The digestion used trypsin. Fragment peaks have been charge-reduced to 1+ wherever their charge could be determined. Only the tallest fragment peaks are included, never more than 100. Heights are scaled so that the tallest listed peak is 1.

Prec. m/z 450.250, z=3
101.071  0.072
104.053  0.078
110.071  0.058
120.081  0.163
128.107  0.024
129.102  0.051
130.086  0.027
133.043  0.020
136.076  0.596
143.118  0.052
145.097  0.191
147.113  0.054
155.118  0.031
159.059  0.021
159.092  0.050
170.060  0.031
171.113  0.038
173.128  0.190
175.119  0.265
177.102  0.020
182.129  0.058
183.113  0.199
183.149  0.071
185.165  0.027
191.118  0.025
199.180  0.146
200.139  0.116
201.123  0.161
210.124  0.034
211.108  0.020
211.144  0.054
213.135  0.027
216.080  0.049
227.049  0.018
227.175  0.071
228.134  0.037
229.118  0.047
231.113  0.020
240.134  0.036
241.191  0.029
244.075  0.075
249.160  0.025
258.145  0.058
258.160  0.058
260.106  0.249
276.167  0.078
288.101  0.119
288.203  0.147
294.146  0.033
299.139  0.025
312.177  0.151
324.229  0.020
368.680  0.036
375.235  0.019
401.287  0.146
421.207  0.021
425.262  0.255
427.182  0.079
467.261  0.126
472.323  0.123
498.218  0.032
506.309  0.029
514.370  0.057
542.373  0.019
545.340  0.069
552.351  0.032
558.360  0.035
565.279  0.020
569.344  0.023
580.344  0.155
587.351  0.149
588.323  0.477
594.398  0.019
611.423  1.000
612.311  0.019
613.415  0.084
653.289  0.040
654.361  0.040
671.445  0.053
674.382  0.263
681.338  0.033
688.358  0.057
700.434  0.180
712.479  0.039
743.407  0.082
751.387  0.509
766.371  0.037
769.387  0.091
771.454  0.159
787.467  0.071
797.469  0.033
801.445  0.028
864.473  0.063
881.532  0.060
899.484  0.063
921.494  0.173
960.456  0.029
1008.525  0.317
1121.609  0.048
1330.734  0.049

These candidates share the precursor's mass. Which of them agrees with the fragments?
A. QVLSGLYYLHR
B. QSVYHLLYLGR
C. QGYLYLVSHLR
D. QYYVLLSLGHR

Option A: QVLSGLYYLHR.

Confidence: very high
Ion assignments: a1 (101.071), immonium H (110.071), immonium Y (136.076), y1 (175.119), a2 (200.139), b2-H2O (210.124), b2-NH3 (211.108), y3^2 (213.135), b2 (228.134), internal-LSG-H2O (240.134), internal-LSG (258.145), y2 (312.177), internal-SGLY (421.207), y3 (425.262), b5-H2O (467.261), b6-H2O (580.344), y4 (588.323), b7-H2O (743.407), y5 (751.387), y6 (864.473), y7 (921.494), y8 (1008.525), y9 (1121.609)